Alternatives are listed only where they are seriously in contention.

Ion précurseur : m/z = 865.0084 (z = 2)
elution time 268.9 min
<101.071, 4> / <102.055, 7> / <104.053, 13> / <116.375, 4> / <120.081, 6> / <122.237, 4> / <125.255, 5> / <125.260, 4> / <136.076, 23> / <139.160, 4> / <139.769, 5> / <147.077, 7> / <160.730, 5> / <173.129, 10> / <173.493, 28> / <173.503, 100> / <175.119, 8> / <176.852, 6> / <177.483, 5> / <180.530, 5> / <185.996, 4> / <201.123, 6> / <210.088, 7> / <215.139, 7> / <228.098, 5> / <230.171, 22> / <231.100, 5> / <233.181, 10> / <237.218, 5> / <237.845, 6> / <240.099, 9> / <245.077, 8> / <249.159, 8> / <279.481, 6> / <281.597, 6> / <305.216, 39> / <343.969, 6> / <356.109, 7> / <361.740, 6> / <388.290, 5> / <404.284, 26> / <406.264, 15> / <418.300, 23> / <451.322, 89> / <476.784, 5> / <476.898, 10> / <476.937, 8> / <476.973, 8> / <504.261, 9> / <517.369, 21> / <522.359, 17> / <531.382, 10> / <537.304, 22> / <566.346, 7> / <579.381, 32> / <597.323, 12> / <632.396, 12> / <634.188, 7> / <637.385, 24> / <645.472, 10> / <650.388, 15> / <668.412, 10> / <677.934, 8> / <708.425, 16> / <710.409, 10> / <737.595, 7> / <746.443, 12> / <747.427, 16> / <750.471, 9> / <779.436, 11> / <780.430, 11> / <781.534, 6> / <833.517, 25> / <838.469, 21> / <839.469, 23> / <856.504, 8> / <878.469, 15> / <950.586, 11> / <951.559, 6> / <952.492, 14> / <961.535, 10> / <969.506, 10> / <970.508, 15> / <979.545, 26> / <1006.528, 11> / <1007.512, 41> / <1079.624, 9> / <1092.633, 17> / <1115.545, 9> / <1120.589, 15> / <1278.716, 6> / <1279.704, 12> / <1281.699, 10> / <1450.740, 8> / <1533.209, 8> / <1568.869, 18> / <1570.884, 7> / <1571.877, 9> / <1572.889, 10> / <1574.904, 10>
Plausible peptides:
* (+304.21)-TMLESLIADK(+304.21) (99%)
Bond coverage: 8 of 9 | Order taken from the database: S5-L6
Fragment annotation: 451.322 [y1] | 305.216 [cleaved tag] | 979.545 [b6] | 637.385 [y3] | 537.304 [b2] | 1092.633 [b7] | 406.264 [b1] | 650.388 [b3] | 104.053 [imm M] | 779.436 [b4] | 950.586 [y6] | 961.535 [b6-H2O] | 1079.624 [y7] | 750.471 [y4] | 856.504 [prec-NH3++] | 566.346 [y2] | 102.055 [imm E] | 951.559 [a6]

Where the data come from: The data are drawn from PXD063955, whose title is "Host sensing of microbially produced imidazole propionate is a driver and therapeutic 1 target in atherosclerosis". The sample originates from Mus musculus. The proteins underwent trypsin digestion. Setup: Orbitrap Fusion, HCD.